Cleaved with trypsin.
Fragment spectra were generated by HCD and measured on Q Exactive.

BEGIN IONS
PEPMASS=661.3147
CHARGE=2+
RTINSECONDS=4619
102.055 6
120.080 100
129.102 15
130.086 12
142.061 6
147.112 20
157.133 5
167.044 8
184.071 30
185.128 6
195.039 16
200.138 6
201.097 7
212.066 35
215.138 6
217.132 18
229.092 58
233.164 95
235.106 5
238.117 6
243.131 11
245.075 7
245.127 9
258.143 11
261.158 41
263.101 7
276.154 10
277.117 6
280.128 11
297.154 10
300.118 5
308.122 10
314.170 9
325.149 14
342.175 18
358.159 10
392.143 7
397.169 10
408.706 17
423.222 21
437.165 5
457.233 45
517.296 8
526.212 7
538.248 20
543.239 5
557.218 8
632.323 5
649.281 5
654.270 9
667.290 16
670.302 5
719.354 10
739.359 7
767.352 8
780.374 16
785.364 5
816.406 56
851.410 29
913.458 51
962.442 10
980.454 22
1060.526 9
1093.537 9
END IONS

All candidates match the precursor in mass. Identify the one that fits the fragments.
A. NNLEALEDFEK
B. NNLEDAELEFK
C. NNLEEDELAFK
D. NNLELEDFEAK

The answer is A, NNLEALEDFEK. b and y ions matched in the spectrum: 11 for A, 7 for B, 6 for C and 6 for D.

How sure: 99%
Peak annotations: immonium F at 120.080, b2+ at 229.092, b2-NH3+ at 212.066, y7+ at 851.410, y8+ at 980.454, y3+ at 423.222, y1+ at 147.112, y4+ at 538.248, b3+ at 342.175, y5+ at 667.290, y6+ at 780.374, y1-H2O+ at 129.102, b3-NH3+ at 325.149, y1-NH3+ at 130.086, y2-H2O+ at 258.143, int LE at 243.131, y2+ at 276.154, int LED at 358.159, y8-H2O+ at 962.442, int LEA at 314.170, y9+ at 1093.537, b7-NH3+ at 767.352, int DF at 263.101, a2+ at 201.097, int ED at 245.075, int EDF at 392.143, immonium E at 102.055, int AL at 185.128, int LE-CO at 215.138, int FE at 277.117, y5-H2O+ at 649.281, int AL-CO at 157.133, int DF-CO at 235.106